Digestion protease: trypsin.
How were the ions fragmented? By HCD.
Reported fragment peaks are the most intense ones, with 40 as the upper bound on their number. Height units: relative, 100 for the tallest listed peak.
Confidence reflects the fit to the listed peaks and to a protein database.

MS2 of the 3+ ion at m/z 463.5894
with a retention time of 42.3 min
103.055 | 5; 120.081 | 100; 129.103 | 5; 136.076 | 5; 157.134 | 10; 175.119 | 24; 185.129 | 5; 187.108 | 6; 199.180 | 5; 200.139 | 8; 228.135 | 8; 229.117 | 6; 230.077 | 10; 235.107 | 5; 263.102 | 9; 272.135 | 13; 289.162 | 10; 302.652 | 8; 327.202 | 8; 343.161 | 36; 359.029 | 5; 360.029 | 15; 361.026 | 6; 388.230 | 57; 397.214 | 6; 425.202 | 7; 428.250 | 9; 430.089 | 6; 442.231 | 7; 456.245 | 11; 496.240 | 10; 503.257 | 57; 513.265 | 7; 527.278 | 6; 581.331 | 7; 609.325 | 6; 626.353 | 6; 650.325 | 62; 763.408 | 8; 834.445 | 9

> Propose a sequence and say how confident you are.
LDNLVAIFDVNR (99%)

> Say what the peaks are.
120.08 imm. F, 157.13 internal AI-CO, 175.12 y1, 185.13 internal AI, 200.14 internal NL-CO, 228.14 internal NL, 229.12 b2, 230.08 internal DN, 235.11 internal FD-CO, 263.10 internal FD, 272.14 y2-NH3, 289.16 y2, 327.20 internal NLV, 343.16 b3, 388.23 y3, 428.25 a4, 442.23 internal DNLV, 456.25 b4, 503.26 y4, 609.33 b6-NH3, 626.35 b6, 650.33 y5, 763.41 y6, 834.45 y7

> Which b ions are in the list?
b2, b3, b4 and b6.

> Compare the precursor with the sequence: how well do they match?
Since the calculated m/z is 463.5893, the error works out to +0.3 ppm.

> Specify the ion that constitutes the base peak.
The peak at m/z 120.081 is assigned to imm. F, which represents the immonium ion of phenylalanine.

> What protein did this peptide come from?
transketolase (tkt, Q8I7C2), residues 168 to 179 (not unique: other genes encoding it, 1).